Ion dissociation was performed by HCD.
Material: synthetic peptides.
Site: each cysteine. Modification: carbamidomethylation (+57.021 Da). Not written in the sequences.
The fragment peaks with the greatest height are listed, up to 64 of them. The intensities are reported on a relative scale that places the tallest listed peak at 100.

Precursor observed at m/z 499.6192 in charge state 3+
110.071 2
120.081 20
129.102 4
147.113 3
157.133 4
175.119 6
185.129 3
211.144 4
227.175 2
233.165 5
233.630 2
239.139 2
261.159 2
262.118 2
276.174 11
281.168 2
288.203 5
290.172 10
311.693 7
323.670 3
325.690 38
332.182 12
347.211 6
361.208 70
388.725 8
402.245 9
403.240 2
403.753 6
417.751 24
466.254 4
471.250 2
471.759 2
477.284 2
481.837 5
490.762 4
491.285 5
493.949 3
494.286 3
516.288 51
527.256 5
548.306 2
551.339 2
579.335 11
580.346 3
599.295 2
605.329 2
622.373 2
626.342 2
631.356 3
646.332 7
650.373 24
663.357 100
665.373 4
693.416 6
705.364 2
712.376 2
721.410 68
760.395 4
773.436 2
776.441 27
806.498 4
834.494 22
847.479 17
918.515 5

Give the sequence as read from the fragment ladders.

The precursor, m/z 499.6192 with charge state 3+, has neutral mass 1495.836 Da.

y ladder, read from the C-terminal end, beginning with water plus a proton (19.018):
y1 175.119: +156.101 = R
y2 288.203: +113.084 = L/I
y3 402.245: +114.042 = N
y4 516.288: +114.043 = N
y5 663.357: +147.069 = F
y6 776.441: +113.084 = L/I
y7 847.479: +71.038 = A
y8 918.515: +71.036 = A
Interval from the last y ion to the full peptide (MH+): 578.33 = residues left unassigned

b ladder (N-terminus first), start = proton (1.007):
b? 466.254: +465.247 = residues left unassigned
b? 579.335: +113.081 = L/I
b? 650.373: +71.038 = A
b? 721.410: +71.037 = A
b? 834.494: +113.084 = L/I

Result: [465.247]LAALFNNLR, incomplete where a mass is shown. Any L could be I.

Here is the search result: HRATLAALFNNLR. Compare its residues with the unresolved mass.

465.247 Da is HRAT, whose residues add up to 465.245.
Peptide mass: 1495.837 Da (calculated).

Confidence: near certain
Peak identities:
* 175.12 = y1
* 288.20 = y2
* 402.25 = y3
* 516.29 = y4
* 663.36 = y5
* 332.18 = y5^2
* 776.44 = y6
* 388.73 = y6^2
* 847.48 = y7
* 918.52 = y8
* 466.25 = b4
* 233.63 = b4^2
* 579.34 = b5
* 290.17 = b5^2
* 650.37 = b6
* 325.69 = b6^2
* 721.41 = b7
* 361.21 = b7^2
* 834.49 = b8
* 417.75 = b8^2
* 491.29 = b9^2
* 548.31 = b10^2
* 605.33 = b11^2
* 646.33 = y5-NH3
* 323.67 = y5-NH3^2
* 281.17 = b5-H2O^2
* 551.34 = a5
* 622.37 = a6
* 693.42 = a7
* 806.50 = a8
* 157.13 = internal LA-CO
* 185.13 = internal LA
* 233.17 = internal LF-CO
* 261.16 = internal LF
* 262.12 = internal FN
* 110.07 = Imm-H
* 120.08 = Imm-F